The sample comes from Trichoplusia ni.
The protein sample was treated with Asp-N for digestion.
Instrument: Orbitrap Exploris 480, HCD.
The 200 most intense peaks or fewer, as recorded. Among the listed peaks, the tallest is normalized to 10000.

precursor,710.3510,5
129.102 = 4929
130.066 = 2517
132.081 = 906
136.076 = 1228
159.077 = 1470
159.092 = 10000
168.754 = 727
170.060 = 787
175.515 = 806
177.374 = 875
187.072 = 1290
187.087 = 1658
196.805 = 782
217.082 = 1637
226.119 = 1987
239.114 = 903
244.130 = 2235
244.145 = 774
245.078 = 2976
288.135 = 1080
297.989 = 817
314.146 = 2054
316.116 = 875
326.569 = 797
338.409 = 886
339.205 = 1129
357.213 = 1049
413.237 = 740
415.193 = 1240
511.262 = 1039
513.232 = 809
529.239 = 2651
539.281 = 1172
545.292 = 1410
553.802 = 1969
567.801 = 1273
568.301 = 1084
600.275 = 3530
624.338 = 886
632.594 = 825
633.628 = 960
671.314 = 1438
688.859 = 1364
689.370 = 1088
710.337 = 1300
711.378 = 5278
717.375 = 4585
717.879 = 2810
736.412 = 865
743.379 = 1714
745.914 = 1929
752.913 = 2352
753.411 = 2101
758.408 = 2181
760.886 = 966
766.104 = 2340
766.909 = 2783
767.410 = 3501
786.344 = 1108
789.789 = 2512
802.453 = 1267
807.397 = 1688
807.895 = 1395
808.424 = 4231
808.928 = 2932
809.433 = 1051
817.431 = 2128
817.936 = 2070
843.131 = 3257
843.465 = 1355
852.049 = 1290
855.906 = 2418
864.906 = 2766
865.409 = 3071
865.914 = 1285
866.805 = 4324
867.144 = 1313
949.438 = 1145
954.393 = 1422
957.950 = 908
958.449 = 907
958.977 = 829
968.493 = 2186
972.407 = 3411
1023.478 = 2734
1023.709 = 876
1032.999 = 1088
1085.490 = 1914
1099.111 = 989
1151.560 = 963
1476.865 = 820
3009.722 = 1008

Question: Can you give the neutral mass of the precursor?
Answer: 3546.719 Da; that is (m/z − 1.00728) times 5.

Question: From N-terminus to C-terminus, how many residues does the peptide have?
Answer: Length: 34 residues.

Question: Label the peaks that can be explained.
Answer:
314.146: y3+ +HTG
415.193: y4+ +T
529.239: y5+ +N
600.275: y6+ +A
671.314: y7+ +A
786.344: y8+ +D
972.407: y10+ +GE
1085.490: y11+ +I
807.397: y16++
864.906: y17++ +D
957.950: y18++ +W
244.130: b2+ +DK
357.213: b3+ +I
511.262: b10++
567.801: b11++ +I
624.338: b12++ +L
688.859: b13++ +E
717.375: b14++ +G
766.909: b15++ +V
817.431: b16++ +T
545.292: b16+++
159.077: y2-H2O+
954.393: y10-H2O+
855.906: y17-H2O++
949.438: y18-NH3++
226.119: b2-H2O+
339.205: b3-H2O+
808.424: b16-H2O++
958.977: b18-H2O++
187.072: internal EG
217.082: internal DE-CO
239.114: internal TH
245.078: internal DE
288.135: internal TW
316.116: internal DEA
159.092: Imm-W
568.301: b11++ iso1
717.879: b14++ iso1
767.410: b15++ iso1
807.895: y16++ iso1
808.928: b16-H2O++ iso1
809.433: b16-H2O++ iso2
817.936: b16++ iso1
865.409: y17++ iso1
865.914: y17++ iso2
958.449: y18++ iso1

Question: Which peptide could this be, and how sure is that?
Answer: DKISAGPQSHILEGVTWDEASKLIGEDAANTHTG, probability 0.99

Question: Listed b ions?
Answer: b2, b3, b10, b11, b12, b13, b14, b15 and b16.

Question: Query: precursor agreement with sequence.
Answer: Error in ppm: -1.1 (calculated m/z 710.3518).

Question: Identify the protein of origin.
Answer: Protein hu-li tai shao isoform X1 (LOC113496708, A0A7E5VTZ6), residues 493 to 526.

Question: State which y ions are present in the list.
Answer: y3, y4, y5, y6, y7, y8, y10, y11, y16, y17 and y18.